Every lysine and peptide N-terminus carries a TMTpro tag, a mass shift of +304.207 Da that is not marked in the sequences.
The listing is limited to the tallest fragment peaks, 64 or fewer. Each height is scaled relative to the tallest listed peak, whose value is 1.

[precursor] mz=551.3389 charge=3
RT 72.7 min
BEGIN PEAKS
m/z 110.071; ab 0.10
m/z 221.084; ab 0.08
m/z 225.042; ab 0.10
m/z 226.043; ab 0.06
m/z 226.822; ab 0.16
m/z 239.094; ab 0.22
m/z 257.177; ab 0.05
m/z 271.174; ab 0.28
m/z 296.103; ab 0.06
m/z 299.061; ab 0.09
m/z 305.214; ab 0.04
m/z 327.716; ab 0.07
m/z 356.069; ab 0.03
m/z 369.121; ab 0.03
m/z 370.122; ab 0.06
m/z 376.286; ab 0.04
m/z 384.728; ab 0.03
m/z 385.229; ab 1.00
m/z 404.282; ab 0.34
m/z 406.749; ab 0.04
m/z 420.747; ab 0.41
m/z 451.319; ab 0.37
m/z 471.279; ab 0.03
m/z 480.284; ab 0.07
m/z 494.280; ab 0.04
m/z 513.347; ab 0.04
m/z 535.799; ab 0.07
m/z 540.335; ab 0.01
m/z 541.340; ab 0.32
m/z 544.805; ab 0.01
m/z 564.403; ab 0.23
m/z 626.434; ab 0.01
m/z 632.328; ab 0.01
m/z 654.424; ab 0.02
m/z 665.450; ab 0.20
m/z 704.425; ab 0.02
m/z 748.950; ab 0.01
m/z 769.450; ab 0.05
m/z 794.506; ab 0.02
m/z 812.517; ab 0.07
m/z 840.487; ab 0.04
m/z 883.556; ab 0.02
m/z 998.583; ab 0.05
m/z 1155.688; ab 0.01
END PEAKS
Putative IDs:
- VHIDAFTLK (prob. 99%)
PTMs: only the fixed ones
Chemical formula: C65[13C]14H128N14[15N]4O19
Precursor mass error: -0.3 ppm
Bond coverage: 8 of 8
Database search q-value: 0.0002
Source protein: Translocation and assembly module TamB C-terminal domain-containing protein (Bd2494, Q6MKB2)
Ions assigned:
imm. H 110.071
b2(2+) 271.174
cleaved tag 305.214
b3(2+) 327.716
a1 376.286
b4(2+) 385.229
b1 404.282
b5(2+) 420.747
y1 451.319
b6(2+) 494.280
a2 513.347
b7-H2O(2+) 535.799
b2 541.340
b7(2+) 544.805
y2 564.403
a3 626.434
b3 654.424
y3 665.450
b4 769.450
y4-H2O 794.506
y4 812.517
b5 840.487
y5 883.556
y6 998.583

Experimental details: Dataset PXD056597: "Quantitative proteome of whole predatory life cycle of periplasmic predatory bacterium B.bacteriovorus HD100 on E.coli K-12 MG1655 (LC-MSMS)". The sample analysed here came from Bdellovibrio bacteriovorus HD100. Conditions of this sample: strain: HD100 and K-12 MG1655; material: cell pellet; genotype: wild type; medium: Ca/HEPES buffer. The digestion used trypsin. Mass spectrometer: Orbitrap Fusion Lumos.